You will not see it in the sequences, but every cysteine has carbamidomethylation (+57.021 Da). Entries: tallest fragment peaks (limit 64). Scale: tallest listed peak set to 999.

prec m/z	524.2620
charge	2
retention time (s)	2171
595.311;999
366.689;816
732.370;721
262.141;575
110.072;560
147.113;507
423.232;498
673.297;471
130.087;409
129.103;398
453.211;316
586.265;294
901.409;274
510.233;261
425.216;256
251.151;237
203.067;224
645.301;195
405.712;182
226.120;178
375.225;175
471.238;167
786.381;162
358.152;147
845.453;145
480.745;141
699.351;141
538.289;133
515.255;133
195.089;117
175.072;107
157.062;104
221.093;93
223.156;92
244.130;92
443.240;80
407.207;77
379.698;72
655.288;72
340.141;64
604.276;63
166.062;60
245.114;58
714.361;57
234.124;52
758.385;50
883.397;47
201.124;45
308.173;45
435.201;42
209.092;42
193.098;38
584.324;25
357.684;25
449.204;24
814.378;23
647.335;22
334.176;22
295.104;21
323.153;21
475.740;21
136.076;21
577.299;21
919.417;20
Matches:
* SDLHGYIDK | 99%
Modified residues: none
Formula: C46H70N12O16
Theoretical neutral mass: 1046.5033 Da
Cleavages seen: 8 of 8
Source protein: Probable guanine nucleotide exchange factor MCF2L2 (MCF2L2, Q86YR7)
Residues: 170-178
Species: Homo sapiens
Precursor neutral mass: 1046.509 Da
Residues whose order the peaks leave open: none
Assigned peaks: imm(H) 110.072, y1-H2O 129.103, y1-NH3 130.087, imm(Y) 136.076, y1 147.113, a2 175.072, internal-GY-CO 193.098, internal-HG 195.089, b2 203.067, internal-GY 221.093, internal-LH-CO 223.156, y2-H2O 244.130, y2-NH3 245.114, internal-LH 251.151, y2 262.141, internal-LHG 308.173, internal-GYI 334.176, y6-H2O++ 357.684, internal-HGY 358.152, y6++ 366.689, y3 375.225, y7++ 423.232, a4 425.216, b4-H2O 435.201, internal-GYID 449.204, b4 453.211, internal-LHGY 471.238, y8++ 480.745, b5 510.233, parent-H2O++ 515.255, y4 538.289, y5-H2O 577.299, y5 595.311, a6 645.301, b6-H2O 655.288, b6 673.297, y6-H2O 714.361, y6 732.370, a7 758.385, b7 786.381, y7 845.453, b8-H2O 883.397, b8 901.409

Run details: Biological source: Homo sapiens. MS2 fragmentation method: HCD.